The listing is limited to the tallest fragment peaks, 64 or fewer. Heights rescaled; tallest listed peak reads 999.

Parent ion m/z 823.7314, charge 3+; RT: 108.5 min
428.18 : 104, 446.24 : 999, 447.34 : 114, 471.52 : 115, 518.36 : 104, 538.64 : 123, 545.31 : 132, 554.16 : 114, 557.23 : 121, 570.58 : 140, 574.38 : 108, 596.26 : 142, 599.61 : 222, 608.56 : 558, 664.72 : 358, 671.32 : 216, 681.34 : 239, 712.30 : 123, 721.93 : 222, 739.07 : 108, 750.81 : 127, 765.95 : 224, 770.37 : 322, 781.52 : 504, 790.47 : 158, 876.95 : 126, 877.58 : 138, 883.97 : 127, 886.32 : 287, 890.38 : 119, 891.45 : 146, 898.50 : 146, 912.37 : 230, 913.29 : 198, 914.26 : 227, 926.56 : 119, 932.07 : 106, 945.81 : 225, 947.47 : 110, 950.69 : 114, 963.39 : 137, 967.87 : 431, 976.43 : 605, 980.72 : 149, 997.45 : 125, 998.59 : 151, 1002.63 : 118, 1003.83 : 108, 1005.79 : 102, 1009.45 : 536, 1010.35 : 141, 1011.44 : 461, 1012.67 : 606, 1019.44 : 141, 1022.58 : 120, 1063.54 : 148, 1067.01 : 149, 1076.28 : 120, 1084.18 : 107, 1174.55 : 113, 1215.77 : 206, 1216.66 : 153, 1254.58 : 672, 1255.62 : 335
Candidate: (fo)-FSDASYQSINIPVTQNMVPSSR
Estimated confidence: 75%
Measured neutral mass: 2468.172 Da
Peak labels:
428.18 : 104 <?>, 446.24 : 999 <y4>, 447.34 : 114 <y4 M+1>, 471.52 : 115 <?>, 518.36 : 104 <?>, 538.64 : 123 <?>, 545.31 : 132 <y5>, 554.16 : 114 <?>, 557.23 : 121 <?>, 570.58 : 140 <?>, 574.38 : 108 <?>, 596.26 : 142 <?>, 599.61 : 222 <?>, 608.56 : 558 <y11++>, 664.72 : 358 <y12++>, 671.32 : 216 <?>, 681.34 : 239 <b6-H2O>, 712.30 : 123 <?>, 721.93 : 222 <y13++>, 739.07 : 108 <?>, 750.81 : 127 <?>, 765.95 : 224 <?>, 770.37 : 322 <?>, 781.52 : 504 <?>, 790.47 : 158 <y7>, 876.95 : 126 <?>, 877.58 : 138 <?>, 883.97 : 127 <?>, 886.32 : 287 <y16++ or a8>, 890.38 : 119 <?>, 891.45 : 146 <?>, 898.50 : 146 <?>, 912.37 : 230 <?>, 913.29 : 198 <?>, 914.26 : 227 <b8>, 926.56 : 119 <?>, 932.07 : 106 <?>, 945.81 : 225 <?>, 947.47 : 110 <?>, 950.69 : 114 <?>, 963.39 : 137 <?>, 967.87 : 431 <y17++>, 976.43 : 605 <?>, 980.72 : 149 <?>, 997.45 : 125 <?>, 998.59 : 151 <?>, 1002.63 : 118 <?>, 1003.83 : 108 <?>, 1005.79 : 102 <?>, 1009.45 : 536 <b9-H2O>, 1010.35 : 141 <b9-H2O M+1>, 1011.44 : 461 <y18++>, 1012.67 : 606 <b18++>, 1019.44 : 141 <y9>, 1022.58 : 120 <?>, 1063.54 : 148 <?>, 1067.01 : 149 <?>, 1076.28 : 120 <?>, 1084.18 : 107 <?>, 1174.55 : 113 <?>, 1215.77 : 206 <y11>, 1216.66 : 153 <y11 M+1>, 1254.58 : 672 <b11>, 1255.62 : 335 <b11 M+1>

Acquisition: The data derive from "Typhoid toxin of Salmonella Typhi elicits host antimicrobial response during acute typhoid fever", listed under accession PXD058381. The material is from Homo sapiens. Plasma proteomics of human participants challenged with wild-type toxigenic or toxin-negative Salmonella Typhi, compared with uninfected baseline samples. The study asks which host proteins are released in response to typhoid toxin during bacteraemia. Experimental condition: material: blood plasma, immunodepleted of 14 abundant proteins. Protein cleavage by trypsin. Instrument: LTQ Orbitrap Elite; fragmentation: CID. Expect fragment mass errors of up to 0.5 m/z.